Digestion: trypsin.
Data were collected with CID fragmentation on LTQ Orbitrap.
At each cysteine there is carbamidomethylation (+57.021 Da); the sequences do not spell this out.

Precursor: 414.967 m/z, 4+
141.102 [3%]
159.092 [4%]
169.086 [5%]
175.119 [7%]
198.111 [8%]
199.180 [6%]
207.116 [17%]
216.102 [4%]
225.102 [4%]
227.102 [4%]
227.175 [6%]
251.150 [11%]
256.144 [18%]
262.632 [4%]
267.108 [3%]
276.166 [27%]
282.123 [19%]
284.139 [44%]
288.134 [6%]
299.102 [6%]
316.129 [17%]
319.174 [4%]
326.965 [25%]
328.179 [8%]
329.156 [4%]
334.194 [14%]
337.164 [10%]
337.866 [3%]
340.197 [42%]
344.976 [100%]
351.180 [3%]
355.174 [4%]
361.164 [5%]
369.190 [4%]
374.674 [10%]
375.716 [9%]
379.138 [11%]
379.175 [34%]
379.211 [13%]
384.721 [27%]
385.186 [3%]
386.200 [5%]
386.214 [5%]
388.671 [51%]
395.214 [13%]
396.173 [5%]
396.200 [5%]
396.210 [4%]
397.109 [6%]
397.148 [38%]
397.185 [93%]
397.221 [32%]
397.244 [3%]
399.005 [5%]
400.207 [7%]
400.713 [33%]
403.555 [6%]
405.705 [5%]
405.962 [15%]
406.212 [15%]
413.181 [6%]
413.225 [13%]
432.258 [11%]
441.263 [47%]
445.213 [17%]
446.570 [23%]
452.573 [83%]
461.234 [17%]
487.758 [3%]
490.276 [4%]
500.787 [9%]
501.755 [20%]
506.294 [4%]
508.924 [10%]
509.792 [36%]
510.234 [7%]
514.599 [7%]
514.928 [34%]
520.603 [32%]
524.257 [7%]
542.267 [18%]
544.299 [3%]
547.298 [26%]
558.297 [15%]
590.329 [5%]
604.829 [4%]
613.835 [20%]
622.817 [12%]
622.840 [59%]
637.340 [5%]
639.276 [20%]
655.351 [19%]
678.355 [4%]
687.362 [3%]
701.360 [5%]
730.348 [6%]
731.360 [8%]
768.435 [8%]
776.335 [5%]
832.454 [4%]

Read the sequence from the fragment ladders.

Neutral precursor mass: 1655.839 Da, from m/z 414.967 at charge 4+.

In the y series, reading runs from the C-terminus and begins at water plus a proton (19.018):
y1 175.119: +156.101 = R
y2 276.166: +101.047 = T
y3 413.225: +137.059 = H
y4 542.267: +129.042 = E
y5 655.351: +113.084 = L/I
y6 768.435: +113.084 = L/I
The whole peptide (MH+) lies 888.41 above the last y ion, matching a gap, left open

b series, read from the N-terminus, beginning at a proton (1.007):
b2 284.139: +283.132 = a gap (could be P + W, in either order)
b3 413.181: +129.042 = E
b4 510.234: +97.053 = P
b5 639.276: +129.042 = E
b6 776.335: +137.059 = H

Given the precursor mass, the b ion at 776.335 and the y ion at 768.435 break bonds that are 113.08 apart: L/I

Reading, N- to C-terminus: <gap 283.132>EPEHLLLEHTR (unresolved stretches are given as masses). L is written for L/I.

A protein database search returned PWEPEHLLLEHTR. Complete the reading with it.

283.132 = PW (calculated 283.132)
Peptide mass: 1655.842 Da (calculated).

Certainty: 99%
Peak assignments:
  159.092 immonium W
  175.119 y1
  198.111 y3-H2O++
  199.180 internal-LL-CO
  207.116 y3++
  227.102 internal-EP
  227.175 internal-LL
  251.150 internal-HL
  256.144 a2
  262.632 y4-H2O++
  267.108 internal-EH
  276.166 y2
  284.139 b2
  288.134 internal-WE-CO
  316.129 internal-WE
  319.174 y5-H2O++
  328.179 y5++
  340.197 y8+++
  375.716 y6-H2O++
  384.721 y6++
  385.186 a3
  388.671 b6++
  395.214 y3-H2O
  396.200 y3-NH3
  413.181 b3
  413.225 y3
  432.258 y7-H2O++
  441.263 y7++
  445.213 b7++
  461.234 b11+++
  500.787 y8-H2O++
  501.755 b8++
  509.792 y8++
  510.234 b4
  520.603 y12+++
  524.257 y4-H2O
  542.267 y4
  558.297 b9++
  590.329 internal-PEHLL
  613.835 y10-H2O++
  622.817 b10++
  622.840 y10++
  637.340 y5-H2O
  639.276 b5
  655.351 y5
  678.355 y11-H2O++
  687.362 y11++
  768.435 y6
  776.335 b6